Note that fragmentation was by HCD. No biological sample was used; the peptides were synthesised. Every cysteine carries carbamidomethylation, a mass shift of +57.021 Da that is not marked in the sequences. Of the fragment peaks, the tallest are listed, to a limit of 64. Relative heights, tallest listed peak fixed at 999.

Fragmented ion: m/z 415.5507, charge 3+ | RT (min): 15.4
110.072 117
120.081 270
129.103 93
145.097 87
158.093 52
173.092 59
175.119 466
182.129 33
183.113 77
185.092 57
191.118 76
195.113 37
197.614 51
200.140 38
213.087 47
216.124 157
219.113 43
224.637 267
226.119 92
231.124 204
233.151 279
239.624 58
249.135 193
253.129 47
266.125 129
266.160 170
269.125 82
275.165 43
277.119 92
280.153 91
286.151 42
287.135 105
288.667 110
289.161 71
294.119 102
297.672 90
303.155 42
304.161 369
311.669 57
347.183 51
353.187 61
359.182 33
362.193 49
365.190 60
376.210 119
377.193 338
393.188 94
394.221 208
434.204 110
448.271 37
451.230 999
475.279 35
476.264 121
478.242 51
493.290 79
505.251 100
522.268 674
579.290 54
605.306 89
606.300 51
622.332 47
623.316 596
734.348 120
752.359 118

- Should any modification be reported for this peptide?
  No, there is none to report.

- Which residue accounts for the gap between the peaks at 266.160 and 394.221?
  Difference 128.061, in line with glutamine (Q) (residue mass 128.059).

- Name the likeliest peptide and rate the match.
  KHQVETAFER (firm)

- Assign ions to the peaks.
  * 175.119 = y1
* 304.161 = y2
* 451.230 = y3
* 226.119 = y3^2
* 522.268 = y4
* 623.316 = y5
* 752.359 = y6
* 266.160 = b2
* 394.221 = b3
* 197.614 = b3^2
* 493.290 = b4
* 622.332 = b5
* 311.669 = b5^2
* 362.193 = b6^2
* 158.093 = y1-NH3
* 286.151 = y2-H2O
* 287.135 = y2-NH3
* 434.204 = y3-NH3
* 734.348 = y6-H2O
* 249.135 = b2-NH3
* 376.210 = b3-H2O
* 377.193 = b3-NH3
* 475.279 = b4-H2O
* 476.264 = b4-NH3
* 605.306 = b5-NH3
* 303.155 = b5-NH3^2
* 353.187 = b6-H2O^2
* 145.097 = int TA-CO
* 173.092 = int TA
* 191.118 = int AF-CO
* 219.113 = int AF
* 266.125 = int HQ
* 277.119 = int FE
* 110.072 = imm(H)
* 120.081 = imm(F)

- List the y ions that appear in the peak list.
  y1, y2, y3, y4, y5 and y6.

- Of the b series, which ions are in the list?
  b2, b3, b4, b5 and b6.

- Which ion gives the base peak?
  Peak m/z 451.230 -> y3: the last 3 residues (FER), charge 1+.